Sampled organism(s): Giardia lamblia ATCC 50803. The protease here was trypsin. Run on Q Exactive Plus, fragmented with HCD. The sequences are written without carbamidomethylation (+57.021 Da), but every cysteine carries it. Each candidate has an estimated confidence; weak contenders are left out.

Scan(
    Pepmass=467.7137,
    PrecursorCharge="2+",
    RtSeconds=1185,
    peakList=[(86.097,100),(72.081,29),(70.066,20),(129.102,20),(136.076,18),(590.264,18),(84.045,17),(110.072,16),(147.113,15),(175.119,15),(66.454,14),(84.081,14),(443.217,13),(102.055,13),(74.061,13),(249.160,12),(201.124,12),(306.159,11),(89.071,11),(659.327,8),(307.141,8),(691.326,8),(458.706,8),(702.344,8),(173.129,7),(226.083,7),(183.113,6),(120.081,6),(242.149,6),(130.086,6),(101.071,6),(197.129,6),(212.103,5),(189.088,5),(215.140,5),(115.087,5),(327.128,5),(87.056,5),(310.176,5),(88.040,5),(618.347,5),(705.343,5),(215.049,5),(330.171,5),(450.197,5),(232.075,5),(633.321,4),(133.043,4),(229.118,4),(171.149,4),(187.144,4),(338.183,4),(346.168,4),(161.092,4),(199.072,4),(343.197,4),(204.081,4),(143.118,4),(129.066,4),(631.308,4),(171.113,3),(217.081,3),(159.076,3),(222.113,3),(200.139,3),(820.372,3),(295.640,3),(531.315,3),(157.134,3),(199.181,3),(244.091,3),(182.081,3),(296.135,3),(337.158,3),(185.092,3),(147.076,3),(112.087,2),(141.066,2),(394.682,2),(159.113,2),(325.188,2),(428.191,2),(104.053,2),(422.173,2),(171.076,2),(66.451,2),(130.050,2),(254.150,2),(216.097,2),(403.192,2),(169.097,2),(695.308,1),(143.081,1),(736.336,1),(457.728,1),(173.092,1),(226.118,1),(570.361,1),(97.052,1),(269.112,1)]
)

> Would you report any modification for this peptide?
Modifications to report: none.

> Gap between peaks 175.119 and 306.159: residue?
Difference 131.040, in line with methionine (M) (residue mass 131.040).

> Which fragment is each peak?
  175.119 y1
  306.159 y2
  443.217 y3
  691.326 y5
  346.168 y5++
  403.192 y6++
  244.091 b2
  394.682 y6-NH3++
  226.083 b2-H2O
  327.128 b3-H2O
  102.055 a1
  216.097 a2
  458.706 parent-H2O++
  74.061 immonium T
  84.045 immonium E-H2O
  87.056 immonium N
  104.053 immonium M
  110.072 immonium H
  112.087 immonium R-NH3
  120.081 immonium F

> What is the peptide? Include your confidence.
ENTFHMR (prob. 98%)

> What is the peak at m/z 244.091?
The ion observed at m/z 244.091 is b2. It represents the first 2 residues (EN), charge 1+.

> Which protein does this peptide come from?
Alanine aminotransferase (GL50803_0012150, A8BW60, Giardia intestinalis), residues 459 to 465.

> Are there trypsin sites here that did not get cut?
No missed sites.